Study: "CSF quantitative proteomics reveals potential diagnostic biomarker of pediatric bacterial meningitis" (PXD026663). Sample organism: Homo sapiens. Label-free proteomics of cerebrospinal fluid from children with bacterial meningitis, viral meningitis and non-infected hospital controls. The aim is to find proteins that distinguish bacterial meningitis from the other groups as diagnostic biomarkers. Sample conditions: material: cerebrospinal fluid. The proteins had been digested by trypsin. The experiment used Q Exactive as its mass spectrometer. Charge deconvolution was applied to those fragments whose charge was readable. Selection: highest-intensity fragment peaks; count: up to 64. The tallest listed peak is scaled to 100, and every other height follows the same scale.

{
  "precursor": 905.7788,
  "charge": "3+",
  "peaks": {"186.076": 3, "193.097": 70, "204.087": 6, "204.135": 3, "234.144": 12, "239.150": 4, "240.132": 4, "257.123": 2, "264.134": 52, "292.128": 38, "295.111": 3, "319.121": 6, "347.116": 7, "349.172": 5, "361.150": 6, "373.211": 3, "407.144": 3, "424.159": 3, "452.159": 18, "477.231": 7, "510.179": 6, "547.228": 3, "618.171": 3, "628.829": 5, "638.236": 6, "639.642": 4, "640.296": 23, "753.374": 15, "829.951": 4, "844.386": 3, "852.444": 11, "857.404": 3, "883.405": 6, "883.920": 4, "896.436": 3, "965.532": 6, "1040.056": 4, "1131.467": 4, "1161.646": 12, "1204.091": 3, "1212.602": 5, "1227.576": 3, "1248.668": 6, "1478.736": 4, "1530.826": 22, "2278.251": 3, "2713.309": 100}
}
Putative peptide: (+57.02)-YAC(+57.02)WYQQKPGQSPVLVIYQDSK (confidence 70%)
Observed mass: 2714.315 Da
Peak annotations: 193.097 a1, 234.144 y2, 257.123 QQ internal, 264.134 a2, 292.128 b2, 319.121 C(+57.02)W-CO internal, 347.116 C(+57.02)W internal, 349.172 y3, 424.159 a3, 452.159 b3, 477.231 y4, 510.179 C(+57.02)WY internal, 638.236 b4, 640.296 y5, 753.374 y6, 829.951 y15 2+, 852.444 y7, 965.532 y8, 1161.646 y10, 1204.091 y20-NH3 2+, 1212.602 y20 2+, 1248.668 y11, 1530.826 y14